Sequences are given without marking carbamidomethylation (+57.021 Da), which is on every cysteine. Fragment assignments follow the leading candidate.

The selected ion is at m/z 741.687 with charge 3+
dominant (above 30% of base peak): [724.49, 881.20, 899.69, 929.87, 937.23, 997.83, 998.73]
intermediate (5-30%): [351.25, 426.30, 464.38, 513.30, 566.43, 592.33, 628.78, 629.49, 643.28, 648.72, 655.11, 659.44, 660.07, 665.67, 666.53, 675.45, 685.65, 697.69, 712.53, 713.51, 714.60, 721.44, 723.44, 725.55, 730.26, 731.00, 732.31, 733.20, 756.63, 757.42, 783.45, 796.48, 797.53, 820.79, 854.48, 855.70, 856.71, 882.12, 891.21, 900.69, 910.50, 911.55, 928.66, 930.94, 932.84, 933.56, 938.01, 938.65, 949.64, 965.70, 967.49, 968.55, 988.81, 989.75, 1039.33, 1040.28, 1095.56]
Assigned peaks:
y3	351.25
y4	464.38
y5	592.33
y7	796.48
y8	910.50
y11++	628.78
y12++	685.65
y14++	756.63
y17++	899.69
y19++	997.83
b4	426.30
b5	513.30
b8	783.45
b9	854.48
b10	967.49
b11	1095.56
b14++	714.60
b18++	937.23
b19++	965.70
y7 13C	797.53
b10 13C	968.55
Likeliest peptide: DNPVSAQAAIQSMNGFQIGM(+15.99)K
Estimated confidence: almost certain, 99%
PTMs: oxidation on M20
Molecular formula: C93H151N27O32S2
Monoisotopic mass: 2222.0460 Da
Matched intensity: 40%
Protein: CUGBP Elav-like family member 1 (CELF1, Q92879)
Location: 450-470
Protein's organism: Homo sapiens
Precursor neutral mass: 2222.039 Da
Cleavage: one end was not made by the enzyme

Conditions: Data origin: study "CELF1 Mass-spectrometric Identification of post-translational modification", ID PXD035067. The sample was obtained from Homo sapiens. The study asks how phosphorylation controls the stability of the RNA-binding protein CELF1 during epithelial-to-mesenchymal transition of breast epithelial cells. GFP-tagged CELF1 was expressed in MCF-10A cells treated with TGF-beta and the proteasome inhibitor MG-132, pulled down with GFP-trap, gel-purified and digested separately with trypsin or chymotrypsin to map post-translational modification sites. Sample conditions: strain: MCF-10A; material: cells, GFP-CELF1 immunoprecipitate gel band; genotype: overexpression of GFP-tagged wild-type CELF1; extract: trypsin digest. Proteolytic enzyme: trypsin. Mass spectrometer: Orbitrap Fusion Lumos. Fragmentation method: CID. Expect fragment mass errors of up to 0.5 m/z.